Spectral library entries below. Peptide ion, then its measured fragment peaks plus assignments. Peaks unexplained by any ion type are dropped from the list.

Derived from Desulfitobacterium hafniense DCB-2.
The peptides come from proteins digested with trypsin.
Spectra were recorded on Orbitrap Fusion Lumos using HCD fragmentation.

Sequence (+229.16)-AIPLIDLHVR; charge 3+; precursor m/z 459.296
<pre>
1. 110.072,162 <immonium H>
2. 175.120,160 <y1>
3. 183.150,24 <int IP-CO>
4. 206.128,56 <y3²⁺>
5. 209.141,54 <int HV-CO>
6. 211.145,24 <int IP>
7. 230.172,91 <cleaved tag>
8. 237.136,36 <int HV>
9. 251.151,45 <int LH>
10. 257.163,23 <y2-NH3>
11. 273.214,65 <a1>
12. 274.189,101 <y2>
13. 301.209,311 <b1>
14. 366.180,120 <int DLH>
15. 386.299,140 <a2>
16. 394.222,74 <y3-NH3>
17. 411.249,131 <y3>
18. 414.294,999 <b2>
19. 465.250,28 <int DLHV>
20. 479.263,55 <int IDLH>
21. 507.309,25 <y4-NH3>
22. 511.347,30 <b3>
23. 524.334,242 <y4>
24. 596.437,80 <a4>
25. 622.333,36 <y5-NH3>
26. 624.432,268 <b4>
27. 639.361,326 <y5>
28. 735.419,36 <y6-NH3>
29. 752.445,105 <y6>
30. 865.527,34 <y7>
</pre>
How sure: very strong

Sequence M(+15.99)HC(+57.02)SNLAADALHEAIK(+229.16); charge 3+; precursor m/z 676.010
<pre>
1. 110.072,999 <immonium H>
2. 133.044,51 <immonium C(cam)>
3. 221.104,679 <b2-CH4SO>
4. 230.171,590 <cleaved tag>
5. 257.108,61 <a2>
6. 258.110,135 <int AAD>
7. 267.093,43 <b2-H2O>
8. 285.103,279 <b2>
9. 315.168,60 <int SNL>
10. 320.137,76 <int HEA-H2O>
11. 322.189,52 <int ALH>
12. 338.148,89 <int HEA>
13. 344.105,79 <int C(+57.02)SN-H2O>
14. 362.115,127 <int C(+57.02)SN>
15. 376.278,587 <y1>
16. 381.136,128 <b3-CH4SO>
17. 413.755,147 <y5²⁺>
18. 445.134,53 <b3>
19. 451.233,69 <int ALHE>
20. 475.199,81 <int C(+57.02)SNL>
21. 489.362,367 <y2>
22. 560.400,703 <y3>
23. 646.210,111 <b5>
24. 671.432,111 <y4-H2O>
25. 689.443,604 <y4>
26. 695.296,72 <b6-CH4SO>
27. 759.294,109 <b6>
28. 826.502,282 <y5>
29. 830.332,50 <b7>
30. 939.586,73 <y6>
31. 952.400,52 <b9-CH4SO>
32. 1010.623,57 <y7>
33. 1016.396,47 <b9>
</pre>
How sure: strong
Other contenders: MH(+15.99)C(+57.02)SNLAADALHEAIK(+229.16) - very weak

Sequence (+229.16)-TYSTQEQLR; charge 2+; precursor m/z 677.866
<pre>
1. 101.072,173 <immonium Q>
2. 112.088,78 <immonium R-NH3>
3. 136.077,183 <immonium Y>
4. 158.093,361 <y1-NH3>
5. 175.120,999 <y1>
6. 230.115,155 <int TQ>
7. 230.172,900 <cleaved tag>
8. 240.099,170 <int QE-H2O>
9. 258.110,215 <int QE>
10. 271.178,210 <y2-NH3>
11. 288.205,166 <y2>
12. 303.225,318 <a1>
13. 331.220,509 <b1>
14. 386.170,87 <int QEQ>
15. 399.238,108 <y3-NH3>
16. 416.264,457 <y3>
17. 466.290,144 <a2>
18. 494.285,404 <b2>
19. 545.308,125 <y4>
20. 553.323,125 <a3>
21. 563.307,161 <b3-H2O>
22. 581.318,564 <b3>
23. 654.371,165 <a4>
24. 664.355,281 <b4-H2O>
25. 668.861,159 <precursor-H2O²⁺>
26. 673.367,132 <y5>
27. 682.366,531 <b4>
28. 774.415,217 <y6>
29. 782.430,247 <a5>
30. 792.414,137 <b5-H2O>
31. 810.425,654 <b5>
32. 861.447,443 <y7>
33. 911.473,239 <a6>
34. 939.468,774 <b6>
35. 1024.511,717 <y8>
36. 1039.531,145 <a7>
37. 1067.527,399 <b7>
</pre>
How sure: very strong